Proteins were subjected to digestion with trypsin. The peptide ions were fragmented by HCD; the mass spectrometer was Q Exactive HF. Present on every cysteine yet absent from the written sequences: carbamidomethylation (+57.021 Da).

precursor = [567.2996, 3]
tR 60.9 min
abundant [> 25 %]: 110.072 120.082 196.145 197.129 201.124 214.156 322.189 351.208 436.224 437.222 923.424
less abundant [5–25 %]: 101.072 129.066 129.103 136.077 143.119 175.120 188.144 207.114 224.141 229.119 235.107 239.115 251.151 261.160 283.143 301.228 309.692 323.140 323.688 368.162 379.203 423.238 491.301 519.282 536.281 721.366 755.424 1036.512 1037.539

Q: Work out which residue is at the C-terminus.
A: The residue is arginine (R).

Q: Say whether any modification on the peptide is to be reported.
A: Modifications to report: none.

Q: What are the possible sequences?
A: QILATHLSDNAVDFR
Estimated confidence: 99%

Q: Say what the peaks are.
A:
mz,ion
101.072,a1
110.072,imm. H
120.082,imm. F
175.120,y1
201.124,int. LS
214.156,a2
224.141,b2-H2O
239.115,int. TH
251.151,int. HL
322.189,y2
323.688,b6-H2O++
423.238,int. LATH
536.281,y4
721.366,y6
923.424,y8
1036.512,y9

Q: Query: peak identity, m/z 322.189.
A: The signal at m/z 322.189 corresponds to y2, namely the last 2 residues (FR), charge 1+.

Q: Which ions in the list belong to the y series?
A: y1, y2, y4, y6, y8 and y9.